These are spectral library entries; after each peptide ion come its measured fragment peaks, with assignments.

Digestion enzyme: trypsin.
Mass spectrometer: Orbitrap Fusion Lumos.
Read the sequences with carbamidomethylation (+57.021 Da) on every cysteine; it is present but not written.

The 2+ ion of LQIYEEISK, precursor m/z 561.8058
129.102 46 y1-H2O
131.118 391
136.075 59 immonium Y
147.112 37 y1
197.128 58
208.097 74
214.155 77 a2
225.123 186 b2-NH3
234.144 147 y2
242.149 650 b2
249.160 44 internal IY-CO
259.092 60 internal EE
277.156 54 internal IY
286.150 29
293.113 98 internal YE
347.228 154 y3
355.234 41 b3
372.177 28 internal EEI
406.197 48 internal IYE
422.155 155 internal YEE
476.271 130 y4
484.254 60
507.246 54
517.230 52
535.239 260 internal IYEE
587.302 30 y5-H2O
605.313 188 y5
620.327 32
622.272 36
648.321 52
650.325 29
668.334 62
753.431 44
768.375 542 y6
781.416 42
881.459 999 y7
895.463 32
991.505 251 y8-H2O
992.491 272 y8-NH3
1009.514 85 y8
Posterior probability: 0.99

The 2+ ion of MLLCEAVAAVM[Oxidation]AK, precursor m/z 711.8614
169.133 256
175.119 109
197.128 132
201.123 394 y2-NH3
217.137 350 a2
229.118 270
239.211 113
245.132 229 b2
255.133 237
269.150 112
283.162 111
284.196 210
300.156 147
328.186 328
344.145 158
368.217 372
382.232 195
399.223 269
429.195 112
483.243 105
498.292 226
512.307 272
525.289 114
535.289 102 y5
552.314 276
582.312 121
606.327 157 y6
681.355 359
705.396 111 y7
776.433 116 y8
780.423 130
781.426 233
881.472 342
882.475 877
905.475 117 y9
981.544 156
1001.506 123 y10-CH4SO
1065.500 125 y10
1078.595 999
1193.622 339
Posterior probability: 0.99

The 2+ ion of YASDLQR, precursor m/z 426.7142
101.071 109 immonium Q
102.055 55
110.071 266
120.080 54
129.065 82
129.102 108
130.086 83
136.075 999 immonium Y
143.118 156
147.113 118
156.076 80
157.133 78
158.092 58 y1-NH3
171.113 52
175.119 174 y1
185.128 89
207.112 372 a2
213.098 104
235.107 130 b2
256.092 54
270.072 55
280.202 62
286.150 55 y2-NH3
306.120 53
313.114 92
317.219 64
324.126 106
333.188 88
398.205 121
416.261 261 y3
432.252 133
454.169 100
454.279 52
490.732 160
583.768 84
595.319 132
618.320 589 y5
689.357 400 y6
712.352 55
843.400 130
Posterior probability: 0.95